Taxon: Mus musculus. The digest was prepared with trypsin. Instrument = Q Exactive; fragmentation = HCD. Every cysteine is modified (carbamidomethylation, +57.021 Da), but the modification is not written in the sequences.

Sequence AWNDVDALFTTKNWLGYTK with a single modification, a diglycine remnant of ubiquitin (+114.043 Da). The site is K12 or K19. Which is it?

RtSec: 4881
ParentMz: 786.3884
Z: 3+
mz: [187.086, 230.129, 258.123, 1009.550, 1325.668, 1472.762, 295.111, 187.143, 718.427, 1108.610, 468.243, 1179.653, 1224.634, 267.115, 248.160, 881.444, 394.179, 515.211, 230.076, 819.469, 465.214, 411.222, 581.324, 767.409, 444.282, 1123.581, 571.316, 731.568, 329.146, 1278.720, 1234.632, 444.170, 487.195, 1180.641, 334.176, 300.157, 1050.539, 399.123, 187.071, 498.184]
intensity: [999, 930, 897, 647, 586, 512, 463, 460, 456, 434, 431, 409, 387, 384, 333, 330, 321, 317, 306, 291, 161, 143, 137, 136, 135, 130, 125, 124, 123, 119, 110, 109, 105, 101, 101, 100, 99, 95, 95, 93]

The modification must be on K12, not on K19, to fit y2 at 248.160, y3 at 411.222 and y4 at 468.243. It is on K12, making the peptide AWNDVDALFTTK(gg)NWLGYTK.

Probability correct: 0.98
Peak identities: y2 (248.160) | y3 (411.222) | y4 (468.243) | y5 (581.324) | y6 (767.409) | y7 (881.444) | y8 (1123.581) | y9 (1224.634) | y10 (1325.668) | y11 (1472.762) | y17(2+) (1050.539) | b2 (258.123) | b4 (487.195) | a2 (230.129) | internal DA (187.071) | internal ND (230.076) | internal DAL (300.157) | internal NDV (329.146) | internal LGY (334.176) | internal NDVD (444.170)